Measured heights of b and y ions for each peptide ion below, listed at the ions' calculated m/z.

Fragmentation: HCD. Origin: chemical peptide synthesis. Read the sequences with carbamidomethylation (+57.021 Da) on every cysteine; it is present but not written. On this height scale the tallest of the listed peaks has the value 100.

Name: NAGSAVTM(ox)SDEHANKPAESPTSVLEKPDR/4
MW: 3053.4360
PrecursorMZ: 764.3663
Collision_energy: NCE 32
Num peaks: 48
175.12 42 y1
186.09 100 b2
243.11 19 b3
258.15 5 y4^2+
330.14 16 b4
379.21 5 y6^2+
387.20 38 y3
401.18 9 b5
472.26 7 y8^2+
500.25 9 b6
515.29 33 y4
571.31 31 y10^2+
614.83 21 y11^2+
644.34 35 y5
659.34 6 y18^3+
679.35 7 y12^2+
702.36 8 y19^3+
714.87 5 y13^2+
748.33 4 b8
757.42 45 y6
763.40 68 y14^2+
769.71 13 y21^3+
818.72 12 y22^3+
827.44 9 y15^2+
847.39 34 b25^3+
849.38 5 b17^2+
852.41 80 y23^3+
856.49 12 y7
884.47 13 y16^2+
885.43 39 y24^3+
909.11 22 y25^3+
919.98 13 y17^2+
922.44 4 b27^3+
938.12 20 y26^3+
943.52 20 y8
957.13 48 y27^3+
988.51 14 y18^2+
1044.57 16 y9
1053.03 8 y19^2+
1141.62 51 y10
1154.06 9 y21^2+
1227.58 8 y22^2+
1228.65 32 y11
1270.58 6 b25^2+
1278.11 18 y23^2+
1357.70 7 y12
1428.73 4 y13
1525.79 16 y14

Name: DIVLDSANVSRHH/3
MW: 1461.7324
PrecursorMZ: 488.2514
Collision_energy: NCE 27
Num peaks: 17
156.08 11 y1
229.12 33 b2
293.14 2 y2
328.19 11 b3
375.19 1 y6^2+
410.71 2 y7^2+
449.24 1 y3
454.23 13 y8^2+
511.74 33 y9^2+
536.27 6 y4
568.28 60 y10^2+
617.82 100 y11^2+
635.34 3 y5
749.38 4 y6
820.42 1 y7
907.45 2 y8
1022.48 4 y9

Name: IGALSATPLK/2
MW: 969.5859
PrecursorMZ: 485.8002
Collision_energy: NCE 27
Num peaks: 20
147.11 5 y1
171.11 48 b2
242.15 61 b3
260.20 2 y2
308.69 1 y6^2+
355.23 8 b4
357.25 27 y3
365.23 4 y7^2+
400.75 2 y8^2+
429.26 1 y9^2+
442.27 2 b5
458.30 10 y4
513.30 1 b6
529.33 17 y5
614.35 1 b7
616.37 93 y6
729.45 41 y7
800.49 37 y8
824.49 1 b9
857.51 100 y9

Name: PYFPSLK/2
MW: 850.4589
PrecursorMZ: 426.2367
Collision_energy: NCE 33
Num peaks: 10
147.11 25 y1
260.20 18 y2
261.12 49 b2
347.23 14 y3
408.19 15 b3
444.28 100 y4
505.24 2 b4
591.35 55 y5
592.28 4 b5
754.41 43 y6

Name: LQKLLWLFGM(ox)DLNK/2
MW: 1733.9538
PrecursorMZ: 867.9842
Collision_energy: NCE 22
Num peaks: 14
242.15 35 b2
374.24 24 y3
483.33 36 b4
596.41 65 b5
693.32 36 y6
747.41 100 y12^2+
782.49 42 b6
840.39 76 y7
895.58 31 b7
953.48 34 y8
1139.56 74 y9
1252.64 45 y10
1365.72 32 y11
1493.82 26 y12

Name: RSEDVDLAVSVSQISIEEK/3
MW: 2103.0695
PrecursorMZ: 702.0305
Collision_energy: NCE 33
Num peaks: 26
147.11 15 y1
276.16 7 y2
294.14 2 b5^2+
351.66 3 b6^2+
405.20 12 y3
408.20 15 b7^2+
443.72 16 b8^2+
488.21 8 b4
518.28 14 y4
536.77 3 b10^2+
587.28 8 b5
605.31 41 y5
645.35 2 y12^2+
693.85 12 b13^2+
702.31 79 b6
718.40 24 y6
815.39 54 b7
846.46 11 y7
886.43 100 b8
933.49 58 y8
985.49 22 b9
1032.56 17 y9
1072.53 10 b10
1119.59 30 y10
1171.60 4 b11
1218.66 8 y11